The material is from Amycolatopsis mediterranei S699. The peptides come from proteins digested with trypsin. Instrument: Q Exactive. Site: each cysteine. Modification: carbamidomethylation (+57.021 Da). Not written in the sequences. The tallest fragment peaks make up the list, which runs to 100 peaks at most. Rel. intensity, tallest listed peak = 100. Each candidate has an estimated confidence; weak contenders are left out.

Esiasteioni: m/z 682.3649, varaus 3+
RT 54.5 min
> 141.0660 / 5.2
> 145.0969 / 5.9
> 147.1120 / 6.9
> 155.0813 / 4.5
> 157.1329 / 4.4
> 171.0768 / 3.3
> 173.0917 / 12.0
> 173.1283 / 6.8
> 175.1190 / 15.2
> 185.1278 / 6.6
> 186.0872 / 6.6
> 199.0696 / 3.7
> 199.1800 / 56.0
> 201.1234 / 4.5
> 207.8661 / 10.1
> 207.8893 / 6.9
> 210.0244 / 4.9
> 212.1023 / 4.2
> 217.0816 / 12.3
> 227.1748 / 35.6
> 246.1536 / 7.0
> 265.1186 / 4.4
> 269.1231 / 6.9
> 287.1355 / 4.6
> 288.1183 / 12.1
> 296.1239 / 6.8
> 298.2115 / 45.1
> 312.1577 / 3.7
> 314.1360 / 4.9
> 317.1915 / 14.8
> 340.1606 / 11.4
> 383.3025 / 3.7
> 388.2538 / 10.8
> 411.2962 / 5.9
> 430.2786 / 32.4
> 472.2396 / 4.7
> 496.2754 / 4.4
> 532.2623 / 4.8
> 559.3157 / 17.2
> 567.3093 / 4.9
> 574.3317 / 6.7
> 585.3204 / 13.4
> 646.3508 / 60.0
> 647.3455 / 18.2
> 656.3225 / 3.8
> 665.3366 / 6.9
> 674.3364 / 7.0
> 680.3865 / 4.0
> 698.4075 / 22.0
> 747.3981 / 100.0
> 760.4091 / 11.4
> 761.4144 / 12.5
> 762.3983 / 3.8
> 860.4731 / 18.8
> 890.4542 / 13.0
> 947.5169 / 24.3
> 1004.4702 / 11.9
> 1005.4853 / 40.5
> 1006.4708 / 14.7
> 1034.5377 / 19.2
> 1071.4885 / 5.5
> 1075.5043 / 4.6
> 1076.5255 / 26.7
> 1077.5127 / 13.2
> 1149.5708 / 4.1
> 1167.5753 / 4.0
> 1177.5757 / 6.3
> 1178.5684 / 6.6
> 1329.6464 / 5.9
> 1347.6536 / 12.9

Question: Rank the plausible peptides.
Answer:
  LIALSEAPSESSLTSEIAAR (99%)

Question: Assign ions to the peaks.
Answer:
- y7, 747.40
- y6, 646.35
- a2, 199.18
- b3, 298.21
- b2, 227.17
- y4, 430.28
- y9, 947.52
- b7, 698.41
- y10, 1034.54
- y8, 860.47
- y5, 559.32
- y1, 175.12
- y3, 317.19
- y13, 1347.65
- internal SE, 217.08
- internal SEA, 288.12
- y2, 246.15
- y13^2, 674.34
- y13-18^2, 665.34
- internal LS-28, 173.13
- internal PSE-18, 296.12
- internal IA, 185.13
- y13-18, 1329.65
- b4, 411.30
- internal PSE, 314.14
- internal LS, 201.12
- internal IA-28, 157.13
- b7-18, 680.39
- b12-18, 1167.58
- a4, 383.30
- internal SE-18, 199.07

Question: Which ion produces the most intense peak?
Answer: m/z: 747.3981 | Ion: y7 | Description: the last 7 residues (TSEIAAR), charge 1+

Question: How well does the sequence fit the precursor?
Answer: theoretical_mz=682.3635; error=+2.0 ppm.

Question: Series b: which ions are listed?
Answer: b2, b3, b4 and b7.

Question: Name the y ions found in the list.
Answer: y1, y2, y3, y4, y5, y6, y7, y8, y9, y10 and y13.